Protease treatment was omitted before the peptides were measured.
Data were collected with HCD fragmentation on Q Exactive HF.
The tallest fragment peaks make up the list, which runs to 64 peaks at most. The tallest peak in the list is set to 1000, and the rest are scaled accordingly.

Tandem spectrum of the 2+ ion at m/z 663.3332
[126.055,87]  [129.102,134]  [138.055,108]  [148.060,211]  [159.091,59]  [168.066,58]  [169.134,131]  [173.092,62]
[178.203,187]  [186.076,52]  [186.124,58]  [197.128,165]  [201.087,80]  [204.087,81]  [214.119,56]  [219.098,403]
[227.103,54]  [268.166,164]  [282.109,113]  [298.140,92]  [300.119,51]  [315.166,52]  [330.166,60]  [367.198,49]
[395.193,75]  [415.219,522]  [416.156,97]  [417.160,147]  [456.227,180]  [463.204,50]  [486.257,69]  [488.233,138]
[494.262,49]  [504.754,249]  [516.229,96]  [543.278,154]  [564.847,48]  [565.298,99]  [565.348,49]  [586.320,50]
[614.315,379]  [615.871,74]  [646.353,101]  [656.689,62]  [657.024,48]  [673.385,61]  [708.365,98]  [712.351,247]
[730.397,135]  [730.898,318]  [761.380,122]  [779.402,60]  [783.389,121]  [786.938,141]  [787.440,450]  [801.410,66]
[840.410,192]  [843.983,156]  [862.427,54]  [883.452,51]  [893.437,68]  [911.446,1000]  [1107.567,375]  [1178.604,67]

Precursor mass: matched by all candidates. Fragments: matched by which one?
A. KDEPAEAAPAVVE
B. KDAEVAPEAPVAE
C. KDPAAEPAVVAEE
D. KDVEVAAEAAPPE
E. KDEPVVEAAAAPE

Option B: KDAEVAPEAPVAE.

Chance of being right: 99%
Annotated peaks:
b9 911.446
y4 415.219
y2 219.098
b6 614.315
b11 1107.567
b10^2 504.754
y7 712.351
y1 148.060
b8 840.410
b9^2 456.227
internal PV 197.128
internal VAP 268.166
b5 543.278
internal PV-CO 169.134
y8 783.389
internal PEAPVA 565.298
b3-NH3 298.140
y2-H2O 201.087
internal PEAP 395.193
y5 486.257
b9-H2O 893.437
b12 1178.604
b2-NH3 227.103
b3 315.166
a9 883.452
a6 586.320
internal PEAPV 494.262